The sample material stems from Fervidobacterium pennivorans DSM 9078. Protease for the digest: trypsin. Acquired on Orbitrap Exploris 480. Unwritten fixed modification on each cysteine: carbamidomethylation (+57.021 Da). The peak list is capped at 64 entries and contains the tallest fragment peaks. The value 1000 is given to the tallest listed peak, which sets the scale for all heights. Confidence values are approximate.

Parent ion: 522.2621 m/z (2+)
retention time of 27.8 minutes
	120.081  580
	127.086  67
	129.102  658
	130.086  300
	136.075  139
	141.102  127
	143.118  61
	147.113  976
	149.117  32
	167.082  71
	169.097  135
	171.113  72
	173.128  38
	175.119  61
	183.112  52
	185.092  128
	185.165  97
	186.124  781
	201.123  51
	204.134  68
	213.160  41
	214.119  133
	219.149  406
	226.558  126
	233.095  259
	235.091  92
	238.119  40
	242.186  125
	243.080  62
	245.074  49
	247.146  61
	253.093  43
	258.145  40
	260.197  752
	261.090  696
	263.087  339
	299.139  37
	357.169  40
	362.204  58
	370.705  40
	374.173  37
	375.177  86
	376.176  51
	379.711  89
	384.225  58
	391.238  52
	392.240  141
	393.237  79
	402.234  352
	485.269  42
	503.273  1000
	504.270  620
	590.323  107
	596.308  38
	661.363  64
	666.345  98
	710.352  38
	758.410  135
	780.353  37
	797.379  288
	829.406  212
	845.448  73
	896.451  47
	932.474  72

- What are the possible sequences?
  1) FVSNSFSQK, 99%

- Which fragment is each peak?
  120.08 → F immonium
129.10 → y(1)-H2O
130.09 → y(1)-NH3
147.11 → y(1)
219.15 → a(2)
247.15 → b(2)
258.15 → y(2)-NH3
362.20 → y(3)
596.31 → y(5)
710.35 → y(6)
780.35 → y(7)-NH3
797.38 → y(7)
896.45 → y(8)

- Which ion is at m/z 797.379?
  It is y(7) at m/z 797.379: the last 7 residues (SNSFSQK), charge 1+.

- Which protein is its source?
  Ribosomal RNA small subunit methyltransferase A (rsmA, H9UAU2), residues 213 to 221.

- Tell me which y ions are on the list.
  y1, y3, y5, y6, y7 and y8.